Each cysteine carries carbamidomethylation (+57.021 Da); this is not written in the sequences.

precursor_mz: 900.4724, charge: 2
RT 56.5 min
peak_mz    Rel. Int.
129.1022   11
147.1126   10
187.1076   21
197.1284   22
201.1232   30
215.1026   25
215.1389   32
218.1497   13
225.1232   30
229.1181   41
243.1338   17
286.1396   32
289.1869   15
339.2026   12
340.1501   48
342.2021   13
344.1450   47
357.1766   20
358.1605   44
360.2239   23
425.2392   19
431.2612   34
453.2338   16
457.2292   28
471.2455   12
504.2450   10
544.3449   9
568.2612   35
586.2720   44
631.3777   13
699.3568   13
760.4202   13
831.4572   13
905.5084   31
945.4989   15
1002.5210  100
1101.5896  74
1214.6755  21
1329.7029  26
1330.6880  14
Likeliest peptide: ELDLDIVGNAESIAAAAK [99%]
Modifications: none
Monoisotopic mass: 1798.9313 Da
Error: -0.6 ppm
Source protein: Methyl-coenzyme M reductase I subunit beta (mcrB, O27236)
Residues: 73-90
Organism: Methanothermobacter thermautotrophicus
Order not shown by the fragments: E1-L2
Matched peaks: y11+ = 1002.5210, y12+ = 1101.5896, b3-H2O+ = 340.1501, internal-DLD = 344.1450, b5+ = 586.2720, b3+ = 358.1605, internal-LD = 229.1181, b5-H2O+ = 568.2612, y5+ = 431.2612, a2+ = 215.1389, y2-NH3+ = 201.1232, b2-H2O+ = 225.1232, internal-LDLD = 457.2292, y14+ = 1329.7029, y4+ = 360.2239, y13+ = 1214.6755, b2+ = 243.1338, b4-H2O+ = 453.2338, y10+ = 945.4989, y3+ = 289.1869, y9+ = 831.4572, y8+ = 760.4202, y2+ = 218.1497, y7+ = 631.3777, internal-LDL = 342.2021, b6+ = 699.3568, b4+ = 471.2455, y1-H2O+ = 129.1022, y1+ = 147.1126, y6+ = 544.3449

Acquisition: Sample conditions: organism: SEM1b microbial consortium (Ruminiclostridium thermocellum, Coprothermobacter proteolyticus, Methanothermobacter thermautotrophicus and others); material: cells from culture; medium: spruce cellulose medium; time: 23 h. Peptides were generated by digestion with trypsin. Setup: Q Exactive, HCD.